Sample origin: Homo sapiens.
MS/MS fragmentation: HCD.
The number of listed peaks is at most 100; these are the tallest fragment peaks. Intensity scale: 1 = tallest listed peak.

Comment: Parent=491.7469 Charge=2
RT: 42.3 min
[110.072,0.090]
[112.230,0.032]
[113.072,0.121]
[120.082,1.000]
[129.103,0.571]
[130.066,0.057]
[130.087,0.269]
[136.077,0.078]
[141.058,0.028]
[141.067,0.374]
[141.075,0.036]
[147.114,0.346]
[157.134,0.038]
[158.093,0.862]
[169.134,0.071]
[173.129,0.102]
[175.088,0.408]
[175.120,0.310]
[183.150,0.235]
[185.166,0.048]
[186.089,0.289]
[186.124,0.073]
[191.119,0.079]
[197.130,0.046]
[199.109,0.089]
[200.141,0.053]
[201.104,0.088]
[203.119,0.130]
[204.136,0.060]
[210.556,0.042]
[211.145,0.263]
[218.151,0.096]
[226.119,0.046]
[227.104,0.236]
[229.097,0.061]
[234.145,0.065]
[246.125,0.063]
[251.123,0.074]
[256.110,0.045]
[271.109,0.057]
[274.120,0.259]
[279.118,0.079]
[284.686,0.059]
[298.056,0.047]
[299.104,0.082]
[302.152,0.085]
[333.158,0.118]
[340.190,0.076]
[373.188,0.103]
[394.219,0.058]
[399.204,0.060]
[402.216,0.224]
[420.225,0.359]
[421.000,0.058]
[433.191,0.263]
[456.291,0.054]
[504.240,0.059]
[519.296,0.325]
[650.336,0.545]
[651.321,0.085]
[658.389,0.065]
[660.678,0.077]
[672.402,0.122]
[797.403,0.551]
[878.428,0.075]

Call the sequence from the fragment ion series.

The neutral mass is 981.479 Da for the 2+ precursor at m/z 491.7469.

The y ladder begins at 19.018 (water plus a proton) and is read from the C-terminus:
y1 147.114: +128.096 = K
y2 234.145: +87.031 = S
y3 420.225: +186.080 = W
y4 519.296: +99.071 = V
y5 650.336: +131.040 = M
y6 797.403: +147.067 = F
End of the y ladder to MH+: 185.08 = a gap consistent with A + N, or G + Q

b fragments, read from the N-terminus, starting with one proton (1.007):
b2 186.089: +185.082 = a gap consistent with A + N, or G + Q
b3 333.158: +147.069 = F

Together the steps give <gap 185.082>FMVWSK, with each open stretch written as its mass.

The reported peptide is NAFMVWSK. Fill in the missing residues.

NA weighs 185.080, for the gap of 185.082.
Whole peptide: calculated 981.474 Da, measured 981.479.

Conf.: confident, 99%
Peak assignments:
120.08 Imm-F
129.10 y1-H2O+
130.09 y1-NH3+
147.11 y1+
158.09 a2+
186.09 b2+
234.15 y2+
246.13 int WS-CO
251.12 int FM-CO
256.11 int WS-H2O
274.12 int WS
279.12 int FM
333.16 b3+
373.19 int VWS
399.20 y6++
402.22 y3-H2O+
420.23 y3+
519.30 y4+
650.34 y5+
797.40 y6+